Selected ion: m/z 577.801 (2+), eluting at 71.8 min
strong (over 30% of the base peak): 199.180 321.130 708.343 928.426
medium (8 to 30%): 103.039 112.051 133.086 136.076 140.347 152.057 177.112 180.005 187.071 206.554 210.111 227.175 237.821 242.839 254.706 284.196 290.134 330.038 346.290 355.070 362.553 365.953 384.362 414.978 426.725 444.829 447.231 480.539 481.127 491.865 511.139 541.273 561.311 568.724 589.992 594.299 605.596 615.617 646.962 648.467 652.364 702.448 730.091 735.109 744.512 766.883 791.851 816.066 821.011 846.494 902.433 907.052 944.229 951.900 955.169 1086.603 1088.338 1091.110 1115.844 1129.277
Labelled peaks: 928.426 -> y_9, 199.180 -> a_2, 708.343 -> y_7, 594.299 -> y_6, 227.175 -> b_2, 136.076 -> imm(Y), 447.231 -> y_5, 284.196 -> b_3
Peptide call: LIGYNFASGGR [secure, 99%]
Mods: none | Calculated mass: 1153.5880 Da | Intensity explained: 29% | Backbone bonds with an ion: 5 of 10 | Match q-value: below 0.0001 | From protein: Flagellar associated protein (CHLRE_12g487700v5, A0A2K3D2B3) | Protein's organism: Chlamydomonas reinhardtii | Neutral mass: 1153.587 Da

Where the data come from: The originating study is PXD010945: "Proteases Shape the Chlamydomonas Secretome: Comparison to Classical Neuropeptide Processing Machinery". The sample analysed here came from Chlamydomonas reinhardtii. Proteins were cut into peptides with trypsin. The data come from Orbitrap Fusion.